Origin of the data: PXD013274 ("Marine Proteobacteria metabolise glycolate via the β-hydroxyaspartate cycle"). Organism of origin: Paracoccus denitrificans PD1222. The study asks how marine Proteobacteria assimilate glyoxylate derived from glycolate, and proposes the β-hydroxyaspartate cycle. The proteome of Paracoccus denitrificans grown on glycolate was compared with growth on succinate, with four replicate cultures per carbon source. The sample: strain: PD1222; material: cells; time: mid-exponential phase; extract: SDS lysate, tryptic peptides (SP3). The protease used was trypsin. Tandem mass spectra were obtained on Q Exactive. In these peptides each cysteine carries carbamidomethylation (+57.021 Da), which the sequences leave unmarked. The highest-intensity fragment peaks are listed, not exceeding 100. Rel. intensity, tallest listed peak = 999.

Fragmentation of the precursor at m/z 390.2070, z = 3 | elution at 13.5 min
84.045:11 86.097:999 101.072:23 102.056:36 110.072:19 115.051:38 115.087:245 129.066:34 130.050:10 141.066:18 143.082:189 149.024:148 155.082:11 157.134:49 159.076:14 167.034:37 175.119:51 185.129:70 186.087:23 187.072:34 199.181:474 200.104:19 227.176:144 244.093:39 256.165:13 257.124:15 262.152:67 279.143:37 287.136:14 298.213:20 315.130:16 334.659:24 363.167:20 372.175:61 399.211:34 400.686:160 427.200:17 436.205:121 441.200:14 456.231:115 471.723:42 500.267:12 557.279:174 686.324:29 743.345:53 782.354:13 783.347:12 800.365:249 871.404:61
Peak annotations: 175.119 y1 +R, 262.152 y2 +S, 399.211 y3 +H, 456.231 y4 +G, 557.279 y5 +T, 279.143 y5^2+, 686.324 y6 +E, 743.345 y7 +G, 372.175 y7^2+, 800.365 y8 +G, 400.686 y8^2+, 871.404 y9 +A, 436.205 y9^2+, 471.723 y10^2+ +A, 227.176 b2 +LL, 298.213 b3 +A, 334.659 y6-18^2+, 363.167 y7-18^2+, 782.354 y8-18, 427.200 y9-18^2+, 199.181 a2, 101.072 internal-AG-28, 115.051 internal-GG, 115.087 internal-AA-28, 129.066 internal-AG, 141.066 internal-TG-18, 143.082 internal-AA, 157.134 internal-LA-28, 159.076 internal-TG, 185.129 internal-LA, 186.087 internal-AGG, 187.072 internal-GE, 200.104 internal-AAG, 244.093 internal-GGE, 256.165 internal-LAA, 257.124 internal-AAGG, 315.130 internal-AGGE, 84.045 Imm-E-18, 86.097 Imm-L/I, 102.056 Imm-E, 110.072 Imm-H
Best candidate: LLAAGGETGHSR
Probability correct: 0.99
Mods: none
Monoisotopic mass: 1167.5996 Da
Protein's organism: Paracoccus denitrificans
Residues whose order the peaks leave open: none